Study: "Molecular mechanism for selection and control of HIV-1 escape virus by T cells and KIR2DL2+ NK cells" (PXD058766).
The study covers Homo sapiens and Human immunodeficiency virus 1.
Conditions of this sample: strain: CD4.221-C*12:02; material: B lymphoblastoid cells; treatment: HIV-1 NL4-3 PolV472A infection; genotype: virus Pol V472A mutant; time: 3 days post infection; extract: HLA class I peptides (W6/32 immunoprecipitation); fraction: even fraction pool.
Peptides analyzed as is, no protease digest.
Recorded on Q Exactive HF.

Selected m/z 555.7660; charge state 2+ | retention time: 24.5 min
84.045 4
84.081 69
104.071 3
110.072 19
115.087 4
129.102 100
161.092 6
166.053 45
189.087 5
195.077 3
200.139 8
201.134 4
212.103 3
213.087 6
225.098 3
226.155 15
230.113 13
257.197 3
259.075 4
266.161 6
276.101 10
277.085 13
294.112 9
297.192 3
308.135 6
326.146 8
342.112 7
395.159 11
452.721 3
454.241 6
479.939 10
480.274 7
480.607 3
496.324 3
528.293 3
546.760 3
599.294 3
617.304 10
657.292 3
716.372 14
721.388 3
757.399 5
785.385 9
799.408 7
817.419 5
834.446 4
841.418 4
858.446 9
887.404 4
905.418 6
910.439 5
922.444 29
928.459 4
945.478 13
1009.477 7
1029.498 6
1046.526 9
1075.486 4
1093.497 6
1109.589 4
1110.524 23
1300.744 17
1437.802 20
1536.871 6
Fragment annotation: 84.05 immonium Q-NH3 | 84.08 immonium K-NH3 | 110.07 immonium H | 161.09 a2 | 166.05 y1 | 189.09 b2 | 230.11 y2-CH4SO | 276.10 y2-H2O | 277.09 y2-NH3 | 294.11 y2 | 308.14 b3-H2O | 326.15 b3 | 395.16 y3 | 452.72 y7-H2O++ | 454.24 b4 | 528.29 HKYV internal | 546.76 p-H2O++ | 599.29 b5-H2O | 617.30 b5 | 657.29 y5 | 716.37 b6 | 721.39 y6-CH4SO | 785.39 y6 | 799.41 b7-H2O | 817.42 b7 | 858.45 y7-CH4SO | 905.42 y7-NH3 | 922.44 y7 | 928.46 b8-NH3 | 945.48 b8 | 1009.48 y8 | 1110.52 p
Rank 1: TSHKYVTQM[Oxidation] (0.99)
Elemental formula: C47H75N13O16S
Calculated mass: 1109.5175 Da
Precursor mass error: -0.1 ppm
Bonds covered: 8 of 8
Protein's organism: Homo sapiens
Measured neutral mass: 1109.517 Da